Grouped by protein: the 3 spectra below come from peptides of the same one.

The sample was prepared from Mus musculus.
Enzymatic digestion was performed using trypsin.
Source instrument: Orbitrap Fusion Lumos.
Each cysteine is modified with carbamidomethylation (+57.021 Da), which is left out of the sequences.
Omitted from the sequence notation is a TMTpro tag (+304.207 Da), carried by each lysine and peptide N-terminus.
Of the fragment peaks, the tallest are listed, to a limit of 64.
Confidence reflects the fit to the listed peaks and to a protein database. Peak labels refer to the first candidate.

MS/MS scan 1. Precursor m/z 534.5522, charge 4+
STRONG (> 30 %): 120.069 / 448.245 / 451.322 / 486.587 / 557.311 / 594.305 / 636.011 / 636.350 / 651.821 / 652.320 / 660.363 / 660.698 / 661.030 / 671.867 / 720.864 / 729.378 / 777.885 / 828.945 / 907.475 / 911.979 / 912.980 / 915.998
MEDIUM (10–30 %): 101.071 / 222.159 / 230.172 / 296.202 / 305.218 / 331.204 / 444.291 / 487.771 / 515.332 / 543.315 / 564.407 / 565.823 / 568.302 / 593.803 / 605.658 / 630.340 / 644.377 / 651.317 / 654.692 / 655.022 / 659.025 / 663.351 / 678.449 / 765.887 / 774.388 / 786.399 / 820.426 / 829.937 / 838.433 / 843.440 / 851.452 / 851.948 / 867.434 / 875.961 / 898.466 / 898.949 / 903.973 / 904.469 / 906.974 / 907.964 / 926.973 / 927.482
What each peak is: y1+ +K (451.32), y2+ +L (564.41), y3+ +N (678.45), b3++ +RAE (331.20), b6++ +QQG (487.77), b7++ +R (565.82), b9++ +PD (671.87), b9+++ (448.25), b10++ +D (729.38), b10+++ (486.59), b11++ +N (786.40), y12-H2O++ (828.95), b2-NH3+ (515.33), b3-NH3+ (644.38), b7-NH3++ (557.31), b9-NH3++ (663.35), b10-NH3++ (720.86), b11-NH3++ (777.89), imm Q (101.07), intact tag (305.22)
Peptide call: RAEQQGRPDDNLK (99%)

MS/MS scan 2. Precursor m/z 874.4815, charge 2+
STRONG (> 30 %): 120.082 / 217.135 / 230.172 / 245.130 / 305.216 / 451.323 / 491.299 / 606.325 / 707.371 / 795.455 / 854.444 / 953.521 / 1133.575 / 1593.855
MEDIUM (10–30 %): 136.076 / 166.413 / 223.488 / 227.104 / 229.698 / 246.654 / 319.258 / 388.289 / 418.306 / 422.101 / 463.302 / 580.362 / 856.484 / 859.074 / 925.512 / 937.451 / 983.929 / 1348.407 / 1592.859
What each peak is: y1+ +K (451.32), y2+ +E (580.36), y4+ +SQ (795.46), b1+ +W (491.30), b2+ +D (606.33), b3+ +T (707.37), b4+ +F (854.44), b5+ +V (953.52), a1+ (463.30), a5+ (925.51), imm F (120.08), intact tag (305.22)
Peptide call: WDTFVSQEK (99%)

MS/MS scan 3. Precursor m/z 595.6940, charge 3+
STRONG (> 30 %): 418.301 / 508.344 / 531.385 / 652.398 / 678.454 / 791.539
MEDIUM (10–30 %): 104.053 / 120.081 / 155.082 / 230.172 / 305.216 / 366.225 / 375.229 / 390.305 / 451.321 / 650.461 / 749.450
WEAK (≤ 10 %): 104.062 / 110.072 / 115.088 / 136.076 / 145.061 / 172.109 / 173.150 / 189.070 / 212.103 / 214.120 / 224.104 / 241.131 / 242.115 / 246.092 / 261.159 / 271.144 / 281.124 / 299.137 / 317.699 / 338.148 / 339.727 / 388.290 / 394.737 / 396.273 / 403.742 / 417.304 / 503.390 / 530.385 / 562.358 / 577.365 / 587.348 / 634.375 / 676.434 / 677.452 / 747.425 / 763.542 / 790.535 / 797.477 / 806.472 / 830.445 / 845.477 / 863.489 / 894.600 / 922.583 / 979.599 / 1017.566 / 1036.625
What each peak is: y1+ +K (451.32), y2+ +G (508.34), y4+ +GS (652.40), y5+ +P (749.45), y5++ (375.23), y6+ +G (806.47), y6++ (403.74), y7+ +G (863.49), b1+ +I (418.30), b2+ +I (531.39), b3+ +F (678.45), b4+ +L (791.54), b5+ +M (922.58), b6+ +G (979.60), b7+ +G (1036.63), y3-H2O+ (577.37), y4-H2O++ (317.70), y5-H2O++ (366.23), y6-H2O++ (394.74), y7-H2O+ (845.48), a1+ (390.31), a2+ (503.39), a3+ (650.46), a4+ (763.54), internal GS (145.06), internal GP (155.08), internal MG (189.07), internal GGP (212.10), internal PGS-H2O (224.10), internal PGS (242.12), internal MGG (246.09), internal IF (261.16), internal GPGS (299.14), imm M (104.05), imm F (120.08), intact tag (305.22)
Peptide call: IIFLMGGPGSGK (99%)

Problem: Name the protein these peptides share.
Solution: Adenylate kinase isoenzyme 5 (Ak5, Q920P5).

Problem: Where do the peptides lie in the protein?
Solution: WDTFVSQEK (56-64), RAEQQGRPDDNLK (257-269), IIFLMGGPGSGK (378-389).

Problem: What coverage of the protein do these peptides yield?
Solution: 6% of the protein: 34 of 562 residues.